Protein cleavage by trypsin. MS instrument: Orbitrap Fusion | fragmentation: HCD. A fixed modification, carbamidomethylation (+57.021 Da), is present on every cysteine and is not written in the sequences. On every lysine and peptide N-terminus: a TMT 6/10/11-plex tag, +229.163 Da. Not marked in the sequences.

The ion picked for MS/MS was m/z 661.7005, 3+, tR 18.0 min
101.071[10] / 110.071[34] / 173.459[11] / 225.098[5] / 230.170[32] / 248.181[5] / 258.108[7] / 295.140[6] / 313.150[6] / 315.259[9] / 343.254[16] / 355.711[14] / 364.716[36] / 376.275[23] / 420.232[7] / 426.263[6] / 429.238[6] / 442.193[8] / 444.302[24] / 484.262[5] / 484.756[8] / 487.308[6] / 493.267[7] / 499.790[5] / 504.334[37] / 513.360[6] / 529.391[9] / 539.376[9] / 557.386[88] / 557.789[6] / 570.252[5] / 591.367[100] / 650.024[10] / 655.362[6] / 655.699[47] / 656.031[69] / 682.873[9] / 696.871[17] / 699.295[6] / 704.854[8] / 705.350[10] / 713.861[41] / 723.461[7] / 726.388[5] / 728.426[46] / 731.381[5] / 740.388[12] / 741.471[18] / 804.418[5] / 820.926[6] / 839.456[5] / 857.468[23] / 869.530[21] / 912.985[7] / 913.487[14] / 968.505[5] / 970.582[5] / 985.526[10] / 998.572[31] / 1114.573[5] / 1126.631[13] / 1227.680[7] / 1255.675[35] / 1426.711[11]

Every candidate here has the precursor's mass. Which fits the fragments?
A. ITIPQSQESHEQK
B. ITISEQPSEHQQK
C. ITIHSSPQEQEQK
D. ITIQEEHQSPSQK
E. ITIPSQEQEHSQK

Candidate E, ITIPSQEQEHSQK. Matched ions (b and y): 16 for A, 13 for B, 10 for C, 12 for D and 25 for E.

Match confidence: near certain
Interpreted peaks:
  591.367 y3
  557.386 b3
  656.031 p-NH3+++
  655.699 p-H2O+++
  728.426 y4
  713.861 y10++
  504.334 y2
  364.716 y4++
  1255.675 b9
  110.071 Imm-H
  230.170 intact tag
  998.572 b7
  444.302 b2
  376.275 y1
  857.468 y5
  869.530 b6
  741.471 b5
  696.871 b10++
  343.254 b1
  355.711 y4-H2O++
  1126.631 b8
  740.388 b11++
  1426.711 y10
  101.071 Imm-Q
  705.350 y10-NH3++
  985.526 y6
  529.391 a3
  315.259 a1
  539.376 b3-H2O
  484.756 y6-NH3++
  442.193 int(PSQE)
  704.854 y10-H2O++
  420.232 y5-H2O++
  723.461 b5-H2O
  258.108 int(QE)
  1227.680 a9
  493.267 y6++
  557.789 y7++
  429.238 y5++
  487.308 y2-NH3
  699.295 int(PSQEQE)
  313.150 int(PSQ)
  820.926 y12++
  295.140 int(PSQ-H2O)
  484.262 y6-H2O++
  570.252 int(PSQEQ)
  731.381 b11-H2O++
  968.505 y6-NH3
  1114.573 y7
  839.456 y5-H2O
  225.098 int(HS)
  970.582 a7
  804.418 b12++